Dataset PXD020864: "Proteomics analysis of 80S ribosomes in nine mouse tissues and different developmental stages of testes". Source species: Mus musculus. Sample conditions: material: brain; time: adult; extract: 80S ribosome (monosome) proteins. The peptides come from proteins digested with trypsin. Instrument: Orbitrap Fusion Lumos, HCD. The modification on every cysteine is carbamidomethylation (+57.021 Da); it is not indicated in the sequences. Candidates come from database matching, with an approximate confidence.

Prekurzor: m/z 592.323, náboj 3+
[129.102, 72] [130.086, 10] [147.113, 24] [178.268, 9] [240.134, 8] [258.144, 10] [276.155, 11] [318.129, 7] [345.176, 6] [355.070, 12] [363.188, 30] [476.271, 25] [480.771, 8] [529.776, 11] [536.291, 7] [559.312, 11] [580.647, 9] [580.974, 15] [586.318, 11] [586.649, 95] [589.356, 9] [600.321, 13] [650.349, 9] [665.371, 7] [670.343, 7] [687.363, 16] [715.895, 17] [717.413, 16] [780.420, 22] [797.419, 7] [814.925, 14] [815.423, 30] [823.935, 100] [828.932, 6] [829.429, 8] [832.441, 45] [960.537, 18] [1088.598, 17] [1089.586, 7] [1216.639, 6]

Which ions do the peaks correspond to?
m/z 147.11: y1
m/z 276.16: y2
m/z 363.19: y3
m/z 476.27: y4
m/z 589.36: y5
m/z 717.41: y6
m/z 832.44: y7
m/z 960.54: y8
m/z 480.77: y8++
m/z 1088.60: y9
m/z 1216.64: y10
m/z 665.37: y11++
m/z 715.90: y12++
m/z 780.42: y13++
m/z 823.94: y14++
m/z 345.18: b3
m/z 559.31: b5
m/z 687.36: b6
m/z 815.42: b7
m/z 529.78: b9++
m/z 650.35: b11++
m/z 814.93: b14++
m/z 129.10: y1-H2O
m/z 130.09: y1-NH3
m/z 258.14: y2-H2O
m/z 536.29: y9-NH3++
m/z 600.32: y10-NH3++
m/z 670.34: b6-NH3
m/z 797.42: b7-H2O
m/z 586.32: p-H2O+++
m/z 586.65: p-NH3+++
m/z 318.13: int. SET

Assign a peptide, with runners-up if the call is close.
KSETLQQKDQILSEK
Conf.: very high, 99%

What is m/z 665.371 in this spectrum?
It is y11++ at m/z 665.371: the last 11 residues (LQQKDQILSEK), charge 2+.